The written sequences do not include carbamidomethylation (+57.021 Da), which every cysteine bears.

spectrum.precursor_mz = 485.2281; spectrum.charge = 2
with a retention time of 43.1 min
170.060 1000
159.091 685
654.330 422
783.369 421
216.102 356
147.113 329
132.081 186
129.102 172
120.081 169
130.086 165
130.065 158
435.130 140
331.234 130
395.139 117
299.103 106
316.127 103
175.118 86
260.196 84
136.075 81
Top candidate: WEYCAIK
Conf.: near certain, 99%
Modified residues: only the fixed ones | Chemical formula: C45H64N10O12S | Theoretical neutral mass: 968.4426 Da | Precursor mass error: -1.0 ppm | Share of listed intensity explained: 55% | Bonds covered: 5 of 6 | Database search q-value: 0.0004 | Source protein: Hepatocyte growth factor (HGF, P14210) | Organism: Homo sapiens | Observed mass: 968.442 Da | Order not fixed by the main ion series: Y3-C4
Identified fragments: 129.10 = y1-H2O+, 130.09 = y1-NH3+, 136.08 = Y immonium, 147.11 = y1+, 159.09 = W immonium, 260.20 = y2+, 316.13 = b2+, 331.23 = y3+, 395.14 = YCA internal, 654.33 = y5+, 783.37 = y6+

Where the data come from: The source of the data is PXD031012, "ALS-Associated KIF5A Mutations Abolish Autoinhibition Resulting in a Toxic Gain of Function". This sample is of Homo sapiens origin. Protease: trypsin.